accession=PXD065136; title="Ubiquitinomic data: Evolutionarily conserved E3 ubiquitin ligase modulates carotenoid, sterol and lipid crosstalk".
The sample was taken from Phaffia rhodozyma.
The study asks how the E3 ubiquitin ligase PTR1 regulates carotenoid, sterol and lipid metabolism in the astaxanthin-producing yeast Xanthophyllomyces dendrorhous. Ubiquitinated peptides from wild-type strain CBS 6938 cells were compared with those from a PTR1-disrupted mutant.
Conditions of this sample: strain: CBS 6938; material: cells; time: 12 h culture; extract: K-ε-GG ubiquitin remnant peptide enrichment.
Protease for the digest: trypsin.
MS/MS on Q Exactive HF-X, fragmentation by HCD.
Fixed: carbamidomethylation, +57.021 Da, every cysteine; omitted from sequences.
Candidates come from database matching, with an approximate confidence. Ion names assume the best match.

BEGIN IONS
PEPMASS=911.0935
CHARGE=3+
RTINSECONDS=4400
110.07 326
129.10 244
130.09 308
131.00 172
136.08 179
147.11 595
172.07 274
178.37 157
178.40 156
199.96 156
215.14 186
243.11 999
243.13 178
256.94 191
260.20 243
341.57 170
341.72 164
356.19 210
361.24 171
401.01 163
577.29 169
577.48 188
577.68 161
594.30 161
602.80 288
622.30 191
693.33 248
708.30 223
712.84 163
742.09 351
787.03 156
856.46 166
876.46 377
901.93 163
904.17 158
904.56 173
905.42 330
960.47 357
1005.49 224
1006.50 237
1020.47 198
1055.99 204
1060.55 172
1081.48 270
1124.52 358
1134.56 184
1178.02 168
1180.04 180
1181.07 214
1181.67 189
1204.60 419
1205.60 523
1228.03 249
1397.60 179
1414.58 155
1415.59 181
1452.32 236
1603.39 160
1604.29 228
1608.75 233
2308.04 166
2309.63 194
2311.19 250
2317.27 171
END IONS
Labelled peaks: 110.07 = immonium H; 129.10 = y1-H2O; 130.09 = y1-NH3; 136.08 = immonium Y; 147.11 = y1; 172.07 = b2; 215.14 = int(TI); 243.11 = b3; 243.13 = int(IE); 260.20 = y2; 356.19 = b4; 361.24 = y3; 594.30 = a6; 602.80 = y10 2+; 622.30 = b6; 693.33 = b7; 876.46 = y7; 905.42 = p-NH3 3+; 1005.49 = y8; 1006.50 = y8 iso1; 1081.48 = b11; 1204.60 = y10; 1205.60 = y10 iso1; 1228.03 = b23-NH3 2+; 1414.58 = b14; 1415.59 = b14 iso1
Peptide: GNAIEHADTTAMDSIAQEHNYTTIK (confidence 0.99)
Elemental formula: C114H179N33O43S
Monoisotopic mass: 2730.2555 Da
Bonds covered: 13 of 24
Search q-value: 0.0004
From protein: 2,3-bisphosphoglycerate-independent phosphoglycerate mutase (A0A0F7SGI1)
Location: 26-50
Protein's organism: Phaffia rhodozyma